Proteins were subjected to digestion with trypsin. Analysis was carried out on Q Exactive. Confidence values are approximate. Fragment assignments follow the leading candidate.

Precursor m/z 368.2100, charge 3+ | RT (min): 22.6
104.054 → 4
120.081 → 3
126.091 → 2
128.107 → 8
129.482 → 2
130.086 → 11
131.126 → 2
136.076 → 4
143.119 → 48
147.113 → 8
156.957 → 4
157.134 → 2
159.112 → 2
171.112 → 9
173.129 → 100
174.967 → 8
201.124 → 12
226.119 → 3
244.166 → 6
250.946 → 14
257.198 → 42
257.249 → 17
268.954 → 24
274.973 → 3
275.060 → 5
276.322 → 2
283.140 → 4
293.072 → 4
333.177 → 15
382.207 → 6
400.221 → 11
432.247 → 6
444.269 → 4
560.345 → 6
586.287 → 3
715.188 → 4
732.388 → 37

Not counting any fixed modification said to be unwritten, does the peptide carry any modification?
Nope.

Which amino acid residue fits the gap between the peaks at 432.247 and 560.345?
That is a gap of 128.098, so it matches lysine (K) (residue mass 128.095).

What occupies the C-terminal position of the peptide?
Lysine (K)

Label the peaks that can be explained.
147.11 y1 +K, 333.18 y3 +GE, 432.25 y4 +V, 560.35 y5 +K, 732.39 y7 +GD, 201.12 b2 +SL, 130.09 y1-17, 173.13 a2, 244.17 a3, 143.12 int. AV-28, 171.11 int. AV, 400.22 int. VGDK

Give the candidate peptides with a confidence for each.
- SLAVGDKVGEK (confidence 99%)

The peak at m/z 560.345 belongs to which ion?
You are looking at y5 at m/z 560.345, which corresponds to the last 5 residues (KVGEK), charge 1+.

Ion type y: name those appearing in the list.
y1, y3, y4, y5 and y7.

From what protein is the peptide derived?
Lipoprotein (HMPREF9195_00111, A0AA87NTA4, Treponema medium), residues 47 to 57.